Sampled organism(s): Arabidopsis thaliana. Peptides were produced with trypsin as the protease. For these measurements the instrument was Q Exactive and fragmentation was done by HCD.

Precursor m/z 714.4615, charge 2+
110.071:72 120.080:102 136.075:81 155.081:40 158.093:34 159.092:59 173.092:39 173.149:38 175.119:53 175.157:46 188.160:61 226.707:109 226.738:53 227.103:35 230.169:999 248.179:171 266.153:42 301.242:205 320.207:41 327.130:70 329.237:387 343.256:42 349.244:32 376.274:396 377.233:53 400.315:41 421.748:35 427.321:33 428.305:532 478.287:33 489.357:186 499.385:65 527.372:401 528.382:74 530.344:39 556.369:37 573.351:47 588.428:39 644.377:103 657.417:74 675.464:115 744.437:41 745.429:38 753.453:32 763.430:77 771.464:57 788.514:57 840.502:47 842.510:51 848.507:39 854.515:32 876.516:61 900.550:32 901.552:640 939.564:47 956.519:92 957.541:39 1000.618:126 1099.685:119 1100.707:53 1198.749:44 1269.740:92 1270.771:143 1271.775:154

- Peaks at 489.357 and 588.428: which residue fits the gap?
  Peak-to-peak difference 99.071; matches valine (V), residue mass 99.068.

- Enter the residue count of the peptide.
  It has 9 residues.

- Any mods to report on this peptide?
  Yes, it is modified: a TMT 6/10/11-plex tag on the N-terminus and a TMT 6/10/11-plex tag on K9.

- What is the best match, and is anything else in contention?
  [TMT6plex]-VVVPESVLK[TMT6plex]
Estimated confidence: 99%

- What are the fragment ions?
  227.103 is int(PE), 230.169 is cleaved tag, 301.242 is a1+, 329.237 is b1+, 376.274 is y1+, 428.305 is b2+, 489.357 is y2+, 527.372 is b3+, 528.382 is b3+ 13C, 588.428 is y3+, 840.502 is b6+, 901.552 is y6+, 939.564 is b7+, 1000.618 is y7+, 1099.685 is y8+

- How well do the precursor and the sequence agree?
  Calculation gives m/z 714.4655, hence an error of -5.6 ppm.

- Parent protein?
  Large ribosomal subunit protein uL30y (RPL7B, P60040), residues 6 to 14 (shared; other genes: 2).

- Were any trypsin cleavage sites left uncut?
  No missed sites.